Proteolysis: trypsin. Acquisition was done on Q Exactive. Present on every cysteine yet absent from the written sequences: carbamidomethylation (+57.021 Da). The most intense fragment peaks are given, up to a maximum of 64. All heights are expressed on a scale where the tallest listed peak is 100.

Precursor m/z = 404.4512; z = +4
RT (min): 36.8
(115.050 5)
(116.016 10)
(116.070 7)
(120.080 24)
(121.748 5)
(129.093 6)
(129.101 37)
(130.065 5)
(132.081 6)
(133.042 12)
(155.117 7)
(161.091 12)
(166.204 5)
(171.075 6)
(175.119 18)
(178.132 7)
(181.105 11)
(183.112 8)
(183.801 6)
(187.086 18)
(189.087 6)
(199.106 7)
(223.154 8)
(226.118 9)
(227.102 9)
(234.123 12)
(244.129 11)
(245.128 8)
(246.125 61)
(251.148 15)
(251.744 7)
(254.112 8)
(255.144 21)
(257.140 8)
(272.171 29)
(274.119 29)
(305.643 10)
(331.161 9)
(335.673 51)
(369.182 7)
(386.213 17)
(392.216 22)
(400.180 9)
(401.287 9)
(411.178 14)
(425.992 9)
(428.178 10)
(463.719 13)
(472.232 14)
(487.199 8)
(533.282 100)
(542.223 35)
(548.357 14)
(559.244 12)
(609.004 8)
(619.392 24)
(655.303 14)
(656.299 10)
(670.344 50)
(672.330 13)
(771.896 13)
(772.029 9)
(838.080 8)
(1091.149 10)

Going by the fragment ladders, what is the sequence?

The precursor sits at m/z 404.4512 with charge 4+, so the neutral mass is 1613.776 Da.

y ions, from the C-terminus, starting at water plus a proton (19.018):
y1 175.119: +156.101 = R
y2 272.171: +97.052 = P
y3 386.213: +114.042 = N
y4 533.282: +147.069 = F
y5 670.344: +137.062 = H
From the end of the y ladder to the whole peptide (MH+): 944.44 = a gap of unknown composition

Reading the b ions from the N-terminus, with a proton (1.007) as the start:
b2 244.129: +243.122 = possibly D + K, or R + S (order not shown)
b3 331.161: +87.032 = S
b5 559.244: +228.083 = possibly M + P, or N + N (order not shown)
b6 672.330: +113.086 = L/I

Between the cleavages of b 672.330 and y 670.344, by the precursor mass: 273.12 = possibly C(+57.02) + L/I, or S + W (order not shown)

Putting the steps together: <gap 243.122>S<gap 228.083>L<gap 273.12>HFNPR. This is not a full sequence. Read L as L or I.

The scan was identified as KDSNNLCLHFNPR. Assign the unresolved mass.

KD accounts for the 243.122 gap (calc. 243.122).
NN accounts for the 228.083 gap (calc. 228.086).
C[Carbamidomethyl]L accounts for the 273.12 gap (calc. 273.115).
Its calculated mass is 1613.773 Da, and the precursor gives 1613.776.

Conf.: 99%
Explained peaks:
120.080	F immonium
133.042	C(cam) immonium
175.119	y1
223.154	int. LH-CO
226.118	b2-H2O
227.102	b2-NH3
244.129	b2
246.125	int. LC-CO
251.148	int. LH
255.144	y2-NH3
272.171	y2
274.119	int. LC
331.161	b3
335.673	y5^2+
386.213	y3
392.216	y6^2+
411.178	int. CLH
428.178	b4-NH3
463.719	y7-NH3^2+
472.232	y7^2+
533.282	y4
542.223	b5-NH3
559.244	b5
655.303	b6-NH3
670.344	y5
672.330	b6